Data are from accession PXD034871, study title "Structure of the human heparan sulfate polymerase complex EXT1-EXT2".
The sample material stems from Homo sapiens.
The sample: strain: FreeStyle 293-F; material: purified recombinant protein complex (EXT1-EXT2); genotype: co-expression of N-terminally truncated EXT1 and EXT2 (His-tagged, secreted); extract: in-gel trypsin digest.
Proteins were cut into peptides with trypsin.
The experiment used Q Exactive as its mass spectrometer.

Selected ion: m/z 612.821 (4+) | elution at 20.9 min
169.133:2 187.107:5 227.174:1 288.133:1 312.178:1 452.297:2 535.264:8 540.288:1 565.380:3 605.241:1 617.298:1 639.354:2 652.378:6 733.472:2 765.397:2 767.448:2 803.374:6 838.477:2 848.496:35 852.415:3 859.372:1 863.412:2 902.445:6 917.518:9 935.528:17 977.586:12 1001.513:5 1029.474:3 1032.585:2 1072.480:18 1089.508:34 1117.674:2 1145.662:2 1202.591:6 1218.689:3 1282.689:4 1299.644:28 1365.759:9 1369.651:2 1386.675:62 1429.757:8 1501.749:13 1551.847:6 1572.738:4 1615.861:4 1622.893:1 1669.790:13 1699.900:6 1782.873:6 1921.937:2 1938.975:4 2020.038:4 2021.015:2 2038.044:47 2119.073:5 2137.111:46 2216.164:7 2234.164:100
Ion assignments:
y4	535.26
y7 +RGD	863.41
y9 +PE	1089.51
y10 +I	1202.59
y11 +P	1299.64
y12 +S	1386.68
y14 +AD	1572.74
y15 +P	1669.79
y16 +L	1782.87
y17 +R	1938.98
y18 +V	2038.04
y19 +V	2137.11
y20 +P	2234.16
y9-NH3	1072.48
y12-NH3	1369.65
y17-NH3	1921.94
y18-H2O	2020.04
y18-NH3	2021.02
y20-H2O	2216.16
a2	187.11
int(PVVR)	452.30
int(PVVRL)	565.38
Candidate: DVPVVRLPADSPIPERGDLSC(cam)R
Conf.: very high, 99%
Share of listed intensity explained: 69% | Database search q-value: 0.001 | Protein: Exostosin-2 (EXT2, Q93063) | Location: 65-86 | Protein's organism: Homo sapiens
Likely co-fragmented peptide: FASVFGTM(ox)PLKVVEHR, 3+, precursor 611.99. Ions: y2 312.18, y4 540.29, y5 639.35, y6 767.45, y8 977.59, y11 1282.69, y12 1429.76, y14 1615.86